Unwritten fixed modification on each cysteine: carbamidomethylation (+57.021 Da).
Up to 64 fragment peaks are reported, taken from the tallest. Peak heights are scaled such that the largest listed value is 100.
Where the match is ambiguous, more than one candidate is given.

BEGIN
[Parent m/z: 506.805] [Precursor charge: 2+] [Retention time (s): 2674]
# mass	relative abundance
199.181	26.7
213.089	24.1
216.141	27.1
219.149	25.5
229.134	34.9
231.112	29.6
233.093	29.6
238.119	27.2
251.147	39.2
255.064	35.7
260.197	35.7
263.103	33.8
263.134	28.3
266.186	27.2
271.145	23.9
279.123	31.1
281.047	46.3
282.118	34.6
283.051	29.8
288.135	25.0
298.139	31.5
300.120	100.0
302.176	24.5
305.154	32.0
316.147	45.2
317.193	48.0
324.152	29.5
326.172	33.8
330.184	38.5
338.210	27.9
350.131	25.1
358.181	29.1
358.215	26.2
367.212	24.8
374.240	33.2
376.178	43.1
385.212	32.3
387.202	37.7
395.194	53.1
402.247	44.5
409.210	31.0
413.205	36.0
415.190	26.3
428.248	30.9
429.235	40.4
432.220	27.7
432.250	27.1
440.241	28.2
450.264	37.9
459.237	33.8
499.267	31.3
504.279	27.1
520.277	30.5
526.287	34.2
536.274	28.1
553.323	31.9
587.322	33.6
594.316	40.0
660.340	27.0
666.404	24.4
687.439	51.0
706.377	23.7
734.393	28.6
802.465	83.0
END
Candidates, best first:
#1 IPDSLLNIK, high, 98%
Modified residues: none
Monoisotopic mass: 1011.5964 Da
Bonds covered: 7 of 8
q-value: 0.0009
Measured neutral mass: 1011.595 Da
Order not fixed by the main ion series: I8-K9
Peak assignments:
260.197: y2 +IK
374.240: y3 +N
687.439: y6 +SLL
802.465: y7 +D
450.264: y8^2 +P
326.172: b3 +IPD
413.205: b4 +S
526.287: b5 +L
395.194: b4-H2O

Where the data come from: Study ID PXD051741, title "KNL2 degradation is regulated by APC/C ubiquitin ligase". The biological material was derived from Arabidopsis thaliana. Experimental condition: extract: IgG bead affinity purification, in-gel tryptic digest. Protease: trypsin. These spectra were measured on maXis.